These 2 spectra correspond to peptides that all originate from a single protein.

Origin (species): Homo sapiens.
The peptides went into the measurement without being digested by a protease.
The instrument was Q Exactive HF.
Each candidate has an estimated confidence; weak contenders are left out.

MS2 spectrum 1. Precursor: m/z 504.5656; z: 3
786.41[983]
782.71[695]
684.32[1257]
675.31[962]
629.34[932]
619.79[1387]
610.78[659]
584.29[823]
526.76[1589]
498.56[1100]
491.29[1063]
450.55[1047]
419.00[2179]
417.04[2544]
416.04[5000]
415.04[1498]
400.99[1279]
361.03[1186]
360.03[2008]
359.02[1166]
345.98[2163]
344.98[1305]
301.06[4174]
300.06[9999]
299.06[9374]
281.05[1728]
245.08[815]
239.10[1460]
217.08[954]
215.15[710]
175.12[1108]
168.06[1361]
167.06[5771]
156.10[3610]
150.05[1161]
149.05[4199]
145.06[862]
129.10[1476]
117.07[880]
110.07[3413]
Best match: GSEADHEGTHSTKR (high)
Fragment annotation:
786.41[983] = y7
782.71[695] = none
684.32[1257] = y12 2+
675.31[962] = y12-H2O 2+
629.34[932] = none
619.79[1387] = y11 2+
610.78[659] = none
584.29[823] = y10 2+
526.76[1589] = y9 2+
498.56[1100] = parent-H2O 3+
491.29[1063] = y4
450.55[1047] = none
419.00[2179] = none
417.04[2544] = none
416.04[5000] = none
415.04[1498] = none
400.99[1279] = none
361.03[1186] = none
360.03[2008] = none
359.02[1166] = none
345.98[2163] = none
344.98[1305] = none
301.06[4174] = none
300.06[9999] = none
299.06[9374] = none
281.05[1728] = none
245.08[815] = none
239.10[1460] = none
217.08[954] = none
215.15[710] = none
175.12[1108] = y1
168.06[1361] = none
167.06[5771] = none
156.10[3610] = none
150.05[1161] = none
149.05[4199] = none
145.06[862] = b2
129.10[1476] = none
117.07[880] = a2
110.07[3413] = immonium H

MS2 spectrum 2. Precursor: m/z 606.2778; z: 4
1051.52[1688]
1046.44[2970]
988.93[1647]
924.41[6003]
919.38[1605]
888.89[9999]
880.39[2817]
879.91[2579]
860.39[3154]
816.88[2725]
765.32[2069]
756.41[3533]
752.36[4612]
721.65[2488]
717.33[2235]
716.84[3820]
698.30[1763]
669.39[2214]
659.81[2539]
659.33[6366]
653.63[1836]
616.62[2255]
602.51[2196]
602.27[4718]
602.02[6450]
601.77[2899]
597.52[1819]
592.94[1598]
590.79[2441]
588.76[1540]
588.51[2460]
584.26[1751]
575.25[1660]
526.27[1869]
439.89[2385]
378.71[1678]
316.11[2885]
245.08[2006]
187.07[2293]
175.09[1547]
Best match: KMADEAGSEADHEGTHSTKRGHA (high)
Fragment annotation:
1051.52[1688] = y10
1046.44[2970] = y20 2+
988.93[1647] = y19 2+
924.41[6003] = y18 2+
919.38[1605] = b9
888.89[9999] = y17 2+
880.39[2817] = y17-NH3 2+
879.91[2579] = y17-H2O 2+
860.39[3154] = y16 2+
816.88[2725] = y15 2+
765.32[2069] = b15 2+
756.41[3533] = y7
752.36[4612] = y14 2+
721.65[2488] = y21 3+
717.33[2235] = none
716.84[3820] = y13 2+
698.30[1763] = none
669.39[2214] = y6
659.81[2539] = none
659.33[6366] = y12 2+
653.63[1836] = none
616.62[2255] = y18 3+
602.51[2196] = parent-NH3 4+ iso2
602.27[4718] = parent-NH3 4+ iso1
602.02[6450] = parent-NH3 4+
601.77[2899] = parent-H2O 4+
597.52[1819] = none
592.94[1598] = y17 3+
590.79[2441] = y11 2+
588.76[1540] = none
588.51[2460] = none
584.26[1751] = none
575.25[1660] = b5
526.27[1869] = y10 2+
439.89[2385] = y12 3+
378.71[1678] = y7 2+
316.11[2885] = int(ADE)
245.08[2006] = int(DE)
187.07[2293] = int(AD)
175.09[1547] = none

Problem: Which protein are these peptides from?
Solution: Fibrinogen alpha chain (FGA, P02671).

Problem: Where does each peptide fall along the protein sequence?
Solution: KMADEAGSEADHEGTHSTKRGHA (602-624), GSEADHEGTHSTKR (608-621).

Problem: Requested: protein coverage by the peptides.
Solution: Residue count: 23 covered of 866 total (3%).